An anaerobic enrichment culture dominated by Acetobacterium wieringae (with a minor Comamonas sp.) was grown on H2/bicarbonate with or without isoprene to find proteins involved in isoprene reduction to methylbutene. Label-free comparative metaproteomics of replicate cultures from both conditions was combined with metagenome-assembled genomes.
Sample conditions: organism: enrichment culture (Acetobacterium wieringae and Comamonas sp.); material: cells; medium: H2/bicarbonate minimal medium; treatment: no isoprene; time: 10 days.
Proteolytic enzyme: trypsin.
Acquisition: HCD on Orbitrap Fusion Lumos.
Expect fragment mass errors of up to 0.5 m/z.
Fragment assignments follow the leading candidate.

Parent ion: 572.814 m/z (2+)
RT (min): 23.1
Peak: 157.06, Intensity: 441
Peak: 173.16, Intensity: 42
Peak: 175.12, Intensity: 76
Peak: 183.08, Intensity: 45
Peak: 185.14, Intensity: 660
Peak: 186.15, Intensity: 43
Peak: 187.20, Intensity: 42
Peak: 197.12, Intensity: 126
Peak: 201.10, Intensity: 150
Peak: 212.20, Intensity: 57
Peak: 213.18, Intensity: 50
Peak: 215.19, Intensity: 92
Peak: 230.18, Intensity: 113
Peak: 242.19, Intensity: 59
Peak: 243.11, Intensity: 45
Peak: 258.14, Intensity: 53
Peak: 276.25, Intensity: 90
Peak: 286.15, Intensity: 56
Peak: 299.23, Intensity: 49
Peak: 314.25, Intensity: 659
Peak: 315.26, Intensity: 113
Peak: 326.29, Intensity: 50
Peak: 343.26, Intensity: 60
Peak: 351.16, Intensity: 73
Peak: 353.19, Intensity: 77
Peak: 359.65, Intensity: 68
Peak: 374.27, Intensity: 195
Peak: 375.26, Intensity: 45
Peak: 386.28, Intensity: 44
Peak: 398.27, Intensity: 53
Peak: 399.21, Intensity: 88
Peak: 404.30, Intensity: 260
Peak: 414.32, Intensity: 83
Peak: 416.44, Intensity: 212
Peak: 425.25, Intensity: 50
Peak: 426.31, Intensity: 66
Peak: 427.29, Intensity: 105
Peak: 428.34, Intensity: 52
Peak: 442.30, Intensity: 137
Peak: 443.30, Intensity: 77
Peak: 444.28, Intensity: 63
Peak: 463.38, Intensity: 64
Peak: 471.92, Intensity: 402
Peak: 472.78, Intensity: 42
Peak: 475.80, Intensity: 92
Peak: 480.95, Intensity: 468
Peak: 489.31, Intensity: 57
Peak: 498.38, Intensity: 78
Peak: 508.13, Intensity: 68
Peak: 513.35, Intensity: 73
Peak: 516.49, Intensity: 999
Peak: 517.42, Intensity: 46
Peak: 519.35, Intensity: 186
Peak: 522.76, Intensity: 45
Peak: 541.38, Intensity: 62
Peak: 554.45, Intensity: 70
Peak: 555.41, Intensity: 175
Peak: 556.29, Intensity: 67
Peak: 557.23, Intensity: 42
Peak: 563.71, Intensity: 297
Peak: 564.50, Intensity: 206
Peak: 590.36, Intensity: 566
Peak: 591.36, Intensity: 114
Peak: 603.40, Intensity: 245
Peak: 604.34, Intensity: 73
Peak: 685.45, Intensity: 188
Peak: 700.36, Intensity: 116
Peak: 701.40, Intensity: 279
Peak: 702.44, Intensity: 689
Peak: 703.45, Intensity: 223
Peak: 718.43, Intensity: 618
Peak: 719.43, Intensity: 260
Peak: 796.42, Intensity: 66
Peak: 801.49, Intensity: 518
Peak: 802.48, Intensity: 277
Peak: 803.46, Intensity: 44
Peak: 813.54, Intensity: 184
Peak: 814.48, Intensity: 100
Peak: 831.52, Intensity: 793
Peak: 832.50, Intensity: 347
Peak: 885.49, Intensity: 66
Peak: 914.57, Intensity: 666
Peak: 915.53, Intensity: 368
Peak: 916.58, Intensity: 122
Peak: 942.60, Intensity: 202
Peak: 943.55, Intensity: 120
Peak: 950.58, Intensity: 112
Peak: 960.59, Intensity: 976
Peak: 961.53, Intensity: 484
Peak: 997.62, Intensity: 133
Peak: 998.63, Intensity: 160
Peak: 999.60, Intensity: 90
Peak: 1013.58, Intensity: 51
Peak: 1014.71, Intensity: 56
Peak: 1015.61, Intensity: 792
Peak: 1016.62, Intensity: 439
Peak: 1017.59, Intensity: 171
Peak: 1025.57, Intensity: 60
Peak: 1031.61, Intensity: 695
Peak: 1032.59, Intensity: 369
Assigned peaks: 276.25 = y_2 +EK, 404.30 = y_3 +K, 519.35 = y_4 +D, 590.36 = y_5 +A, 718.43 = y_6 +Q, 831.52 = y_7 +L, 416.44 = y_7++, 960.59 = y_8 +E, 480.95 = y_8++, 1031.61 = y_9 +A, 516.49 = y_9++, 185.14 = b_2 +IA, 314.25 = b_3 +E, 427.29 = b_4 +L, 555.41 = b_5 +Q, 998.63 = b_9, 258.14 = y_2-H2O, 386.28 = y_3-H2O, 701.40 = y_6-NH3, 813.54 = y_7-H2O, 1013.58 = y_9-H2O, 157.06 = a_2, 286.15 = a_3, 399.21 = a_4, 556.29 = b_5 13C, 591.36 = y_5 13C, 719.43 = y_6 13C, 832.50 = y_7 13C, 961.53 = y_8 13C, 999.60 = b_9 13C, 1032.59 = y_9 13C
Candidates:
1. IAELQADKEK, probability 0.99
Intensity explained: 52%
Backbone bonds with an ion: 9 of 9
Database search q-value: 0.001
Cleavage: one end was not made by the enzyme